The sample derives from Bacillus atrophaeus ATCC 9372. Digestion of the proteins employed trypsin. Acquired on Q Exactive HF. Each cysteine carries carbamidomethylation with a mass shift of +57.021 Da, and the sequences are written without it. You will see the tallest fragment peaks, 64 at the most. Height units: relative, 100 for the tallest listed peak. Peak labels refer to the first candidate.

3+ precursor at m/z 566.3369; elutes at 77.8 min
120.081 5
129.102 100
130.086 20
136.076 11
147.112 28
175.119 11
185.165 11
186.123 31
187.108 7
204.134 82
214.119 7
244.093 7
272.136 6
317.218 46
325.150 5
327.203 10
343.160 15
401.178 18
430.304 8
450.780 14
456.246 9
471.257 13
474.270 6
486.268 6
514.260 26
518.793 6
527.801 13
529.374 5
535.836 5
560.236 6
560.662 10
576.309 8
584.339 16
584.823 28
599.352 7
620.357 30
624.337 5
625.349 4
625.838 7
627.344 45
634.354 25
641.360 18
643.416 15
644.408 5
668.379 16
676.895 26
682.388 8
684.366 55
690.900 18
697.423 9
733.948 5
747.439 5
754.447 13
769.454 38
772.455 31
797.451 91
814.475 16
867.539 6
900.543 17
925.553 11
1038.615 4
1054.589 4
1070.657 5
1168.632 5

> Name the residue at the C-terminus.
Lysine, i.e. K.

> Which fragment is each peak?
y1-H2O (129.102), y1-NH3 (130.086), y1 (147.112), y2-H2O (186.123), y2-NH3 (187.108), y2 (204.134), NV internal (214.119), EN internal (244.093), b2 (272.136), y3 (317.218), ENV-H2O internal (325.150), NVI internal (327.203), ENV internal (343.160), b3 (401.178), y4 (430.304), y8^2+ (450.780), ENVI internal (456.246), KENV internal (471.257), a4 (486.268), b4 (514.260), b9-H2O^2+ (518.793), b9^2+ (527.801), y5 (529.374), y10^2+ (535.836), parent-NH3^3+ (560.662), b10-NH3^2+ (576.309), b10^2+ (584.823), a5 (599.352), b11-H2O^2+ (625.349), b11-NH3^2+ (625.838), b5 (627.344), b11^2+ (634.354), y6 (643.416), b12-NH3^2+ (682.388), b6 (684.366), b12^2+ (690.900), b13^2+ (747.439), y7-H2O (754.447), a7 (769.454), y7 (772.455), b7 (797.451), y8 (900.543), b8 (925.553), b9 (1054.589), y10 (1070.657), b10 (1168.632)

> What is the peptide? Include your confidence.
RDELLGLKENVIIGK
Confidence: 0.99

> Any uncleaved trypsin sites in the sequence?
2 altogether: after R1 and K8.

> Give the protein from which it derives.
DNA-directed RNA polymerase subunit beta' (rpoC, A0ABM5M3F4), residues 1155 to 1169.

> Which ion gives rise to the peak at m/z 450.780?
The signal at m/z 450.780 is annotated y8^2+: the last 8 residues (KENVIIGK), charge 2+.